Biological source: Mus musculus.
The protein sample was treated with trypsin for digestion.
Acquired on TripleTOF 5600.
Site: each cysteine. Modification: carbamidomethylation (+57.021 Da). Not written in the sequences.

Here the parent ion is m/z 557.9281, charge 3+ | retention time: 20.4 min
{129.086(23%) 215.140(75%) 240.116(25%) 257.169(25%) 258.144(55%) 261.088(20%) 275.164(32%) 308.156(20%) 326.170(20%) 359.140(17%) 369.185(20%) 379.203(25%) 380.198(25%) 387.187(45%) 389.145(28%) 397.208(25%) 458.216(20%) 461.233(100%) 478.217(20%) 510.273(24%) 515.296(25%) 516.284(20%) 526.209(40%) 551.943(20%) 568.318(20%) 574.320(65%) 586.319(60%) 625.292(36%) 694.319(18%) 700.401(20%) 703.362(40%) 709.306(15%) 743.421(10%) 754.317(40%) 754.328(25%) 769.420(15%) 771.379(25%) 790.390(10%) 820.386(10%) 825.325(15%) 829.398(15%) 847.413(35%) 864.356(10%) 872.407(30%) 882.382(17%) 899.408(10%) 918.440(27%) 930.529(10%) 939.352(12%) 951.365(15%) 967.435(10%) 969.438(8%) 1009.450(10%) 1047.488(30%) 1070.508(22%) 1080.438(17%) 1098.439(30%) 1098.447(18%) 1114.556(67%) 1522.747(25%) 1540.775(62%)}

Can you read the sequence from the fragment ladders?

Given a precursor m/z of 557.9281 and a charge of 3+, the neutral mass equals 1670.762 Da.

y fragments, read from the C-terminus, starting with one water and one proton (19.018):
y? 461.233: +442.215 = an unassigned stretch
y? 574.320: +113.087 = L/I
y? 703.362: +129.042 = E
y? 790.390: +87.028 = S
y? 847.413: +57.023 = G
y? 918.440: +71.027 = A
y? 1047.488: +129.048 = E
Interval from the last y ion to the full peptide (MH+): 624.28 = an unassigned stretch

Stepping through the b ions from the N-terminus, beginning from a proton (1.007):
b2 261.088: +260.081 = possibly E + M
b3 389.145: +128.057 = Q
b4 526.209: +137.064 = H
b6 754.317: +228.108 = possibly D + L/I, or E + V, or M + P
b? 882.382: +128.065 = possibly Q, or A + G
b? 1098.447: +216.065 = possibly D + T, or E + S

b 526.209 plus y 1047.488 differs from the neutral mass plus two protons by 99.08 = V

The steps fix (260.081 Da)QHVEAGSEL(442.215 Da), where a mass stands for residues that they leave open. Any L could be I.

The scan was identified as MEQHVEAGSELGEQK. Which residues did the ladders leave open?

Gap 260.081 -> ME (260.083)
Gap 442.215 -> GEQK (442.218)
The peptide's calculated mass is 1670.757 Da.

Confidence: 99%
Annotated peaks:
- 258.144: y2-NH3
- 261.088: b2
- 387.187: y3-NH3
- 389.145: b3
- 461.233: y4
- 526.209: b4
- 574.320: y5
- 703.362: y6
- 754.317: b6
- 754.328: b14-H2O++
- 790.390: y7
- 829.398: y8-H2O
- 847.413: y8
- 864.356: b8-H2O
- 882.382: b8
- 918.440: y9
- 1047.488: y10
- 1080.438: b10-H2O
- 1098.447: b10